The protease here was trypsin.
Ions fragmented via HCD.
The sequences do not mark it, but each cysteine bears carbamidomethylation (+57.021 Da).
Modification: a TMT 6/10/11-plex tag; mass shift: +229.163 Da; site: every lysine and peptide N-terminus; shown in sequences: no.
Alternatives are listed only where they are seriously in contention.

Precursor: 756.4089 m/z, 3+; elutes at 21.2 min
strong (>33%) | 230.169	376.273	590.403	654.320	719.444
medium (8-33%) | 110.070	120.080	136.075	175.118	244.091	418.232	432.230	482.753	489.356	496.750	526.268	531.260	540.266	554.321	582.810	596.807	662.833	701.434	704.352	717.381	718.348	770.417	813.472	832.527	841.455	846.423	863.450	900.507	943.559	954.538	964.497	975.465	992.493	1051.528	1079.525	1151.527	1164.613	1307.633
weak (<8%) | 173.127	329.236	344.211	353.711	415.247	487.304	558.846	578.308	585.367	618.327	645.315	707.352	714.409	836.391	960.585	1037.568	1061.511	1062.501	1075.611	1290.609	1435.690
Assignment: VTGPEGALFEHSVETPLVR
Assignment confidence: high
Modifications: only the fixed ones; Precursor error: -4.9 ppm; Explained intensity: 19%; Bond coverage: 11 of 18; Order taken from the database: T2-G3, P4-G6, F9-E10, T15-V18
Peak identities:
Imm-H	110.07
Imm-F	120.08
y1	175.12
cleaved tag	230.17
b1	329.24
b3	487.30
y5	585.37
y6	714.41
b6	770.42
y7	813.47
b7	841.46
y8	900.51
b8	954.54
y9	1037.57